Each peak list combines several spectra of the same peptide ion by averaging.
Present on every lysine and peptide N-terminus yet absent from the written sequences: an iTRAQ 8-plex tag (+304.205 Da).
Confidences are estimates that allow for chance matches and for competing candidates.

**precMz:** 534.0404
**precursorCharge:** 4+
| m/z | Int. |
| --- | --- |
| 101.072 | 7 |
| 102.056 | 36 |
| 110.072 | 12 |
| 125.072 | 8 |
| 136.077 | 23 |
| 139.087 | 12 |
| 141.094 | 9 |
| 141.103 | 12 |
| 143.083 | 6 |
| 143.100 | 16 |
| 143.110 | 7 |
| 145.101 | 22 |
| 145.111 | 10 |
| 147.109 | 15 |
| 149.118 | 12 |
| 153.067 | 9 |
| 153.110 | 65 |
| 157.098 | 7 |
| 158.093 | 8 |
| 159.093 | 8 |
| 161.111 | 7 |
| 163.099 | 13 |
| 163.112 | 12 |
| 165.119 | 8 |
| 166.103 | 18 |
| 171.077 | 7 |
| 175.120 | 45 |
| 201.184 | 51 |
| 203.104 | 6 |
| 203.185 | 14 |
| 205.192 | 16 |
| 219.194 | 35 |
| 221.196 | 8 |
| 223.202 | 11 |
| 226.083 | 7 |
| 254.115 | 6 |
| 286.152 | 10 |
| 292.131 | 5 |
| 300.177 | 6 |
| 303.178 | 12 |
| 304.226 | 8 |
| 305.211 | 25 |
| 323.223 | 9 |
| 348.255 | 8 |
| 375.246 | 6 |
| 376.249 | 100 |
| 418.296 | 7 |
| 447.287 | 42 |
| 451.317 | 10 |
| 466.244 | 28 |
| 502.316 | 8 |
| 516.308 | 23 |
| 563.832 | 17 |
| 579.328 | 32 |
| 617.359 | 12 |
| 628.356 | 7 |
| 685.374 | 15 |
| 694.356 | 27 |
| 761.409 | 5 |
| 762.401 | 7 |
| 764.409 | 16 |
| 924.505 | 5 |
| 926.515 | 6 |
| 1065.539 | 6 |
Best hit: AASTENEKDLYQR
Est. probability: 99%
Chemical formula: C77[13C]14H149N25[15N]2O31; Monoisotopic mass: 2132.1323 Da; From protein: Respiratory nitrate reductase 1 beta chain (narH, P11349); Location: 283-295; Organism: Escherichia coli; Residues the ladder does not order: S3-E5
Annotated peaks:
175.12  y1
303.18  y2
466.24  y3
579.33  y4
694.36  y5
563.83  y6(2+)
628.36  y7(2+)
685.37  y8(2+)
376.25  b1
447.29  b2
764.41  b5
158.09  y1-NH3
286.15  y2-NH3
516.31  b3-H2O
617.36  b4-H2O
348.26  a1
292.13  internal-YQ
101.07  Q immonium
102.06  E immonium
136.08  Y immonium
305.21  tag ion

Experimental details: The sample derives from Escherichia coli. Precursors were fragmented using HCD.